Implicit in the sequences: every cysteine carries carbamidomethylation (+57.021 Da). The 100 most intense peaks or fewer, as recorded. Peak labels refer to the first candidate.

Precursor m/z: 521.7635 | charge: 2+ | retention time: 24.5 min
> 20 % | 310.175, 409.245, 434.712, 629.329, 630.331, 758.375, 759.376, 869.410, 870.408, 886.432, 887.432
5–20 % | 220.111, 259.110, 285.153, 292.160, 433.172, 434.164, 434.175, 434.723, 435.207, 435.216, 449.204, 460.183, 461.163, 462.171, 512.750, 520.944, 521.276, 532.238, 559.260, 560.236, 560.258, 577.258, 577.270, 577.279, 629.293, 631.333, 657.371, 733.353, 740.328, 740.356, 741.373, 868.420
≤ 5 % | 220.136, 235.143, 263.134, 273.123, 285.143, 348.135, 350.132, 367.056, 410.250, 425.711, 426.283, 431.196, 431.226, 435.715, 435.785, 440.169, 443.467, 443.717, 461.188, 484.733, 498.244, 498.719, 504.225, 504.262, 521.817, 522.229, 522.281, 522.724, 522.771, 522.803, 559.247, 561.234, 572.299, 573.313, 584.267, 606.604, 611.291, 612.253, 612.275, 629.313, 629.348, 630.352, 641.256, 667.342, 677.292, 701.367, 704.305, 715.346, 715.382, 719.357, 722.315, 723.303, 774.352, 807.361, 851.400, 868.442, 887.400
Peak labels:
y2	310.175
y3	409.245
y4	572.299
y5	629.329
y6	758.375
y7	886.432
y7^2	443.717
b3	285.153
b7	733.353
y6-H2O	740.356
y7-H2O	868.420
y7-NH3	869.410
y7-H2O^2	434.712
y7-NH3^2	435.207
y8-NH3^2	484.733
b7-H2O	715.346
parent-H2O^2	512.750
internal EGY	350.132
internal EGYV	449.204
y3+i	410.250
y7-H2O^2+i	435.216
y7-H2O^2+2i	435.715
y5+i	630.331
y5+2i	631.333
y6+i	759.376
y7-NH3+i	870.408
y7+i	887.432
Peptide call: GVQEGYVYK
Chance of being right: 0.99
PTMs: none | Formula: C48H71N11O15 | Precursor mass error: -0.6 ppm | Cleavages seen: 6 of 8 | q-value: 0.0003 | Protein match: 50S ribosomal protein L6 (NEF87_003552, A0ABY6HUS0) | Residues: 83-91

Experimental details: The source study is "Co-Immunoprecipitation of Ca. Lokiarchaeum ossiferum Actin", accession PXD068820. The sample material stems from Candidatus Lokiarchaeum ossiferum. Conditions of this sample: material: formaldehyde-crosslinked cell lysate; treatment: IgG beads (control); extract: immunoprecipitation, on-bead digest. The peptides come from proteins digested with trypsin. Measurements were performed with timsTOF HT as the instrument.